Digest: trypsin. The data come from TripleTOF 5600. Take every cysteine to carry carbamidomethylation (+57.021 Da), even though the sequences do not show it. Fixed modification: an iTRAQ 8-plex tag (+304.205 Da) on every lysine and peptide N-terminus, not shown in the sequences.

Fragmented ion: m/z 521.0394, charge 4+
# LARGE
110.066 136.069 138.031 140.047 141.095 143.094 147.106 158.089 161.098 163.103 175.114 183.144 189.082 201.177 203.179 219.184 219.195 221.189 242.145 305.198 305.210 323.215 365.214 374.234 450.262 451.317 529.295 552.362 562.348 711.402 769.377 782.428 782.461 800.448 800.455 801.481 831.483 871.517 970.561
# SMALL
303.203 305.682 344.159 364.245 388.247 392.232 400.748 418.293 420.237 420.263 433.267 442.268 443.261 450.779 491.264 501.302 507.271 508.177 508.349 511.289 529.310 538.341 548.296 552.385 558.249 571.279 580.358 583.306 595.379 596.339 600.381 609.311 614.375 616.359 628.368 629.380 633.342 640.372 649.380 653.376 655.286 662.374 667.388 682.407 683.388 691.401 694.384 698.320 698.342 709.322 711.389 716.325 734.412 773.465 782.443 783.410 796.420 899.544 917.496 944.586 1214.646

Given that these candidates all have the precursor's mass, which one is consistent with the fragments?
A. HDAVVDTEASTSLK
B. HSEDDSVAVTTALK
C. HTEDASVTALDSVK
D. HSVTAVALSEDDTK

D; HSVTAVALSEDDTK.

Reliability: very high, 99%
Labelled peaks: 451.32 (y1) | 552.36 (y2) | 667.39 (y3) | 782.43 (y4) | 442.27 (b1) | 529.31 (b2) | 628.37 (b3) | 365.21 (b4++) | 800.46 (b5) | 450.26 (b6++) | 970.56 (b7) | 649.38 (y3-H2O) | 583.31 (y8-NH3++) | 511.29 (b2-H2O) | 305.68 (b3-H2O++) | 711.40 (b4-H2O) | 782.44 (b5-H2O) | 501.30 (a2) | 600.38 (a3) | 694.38 (parent+++) | 305.21 (intact tag)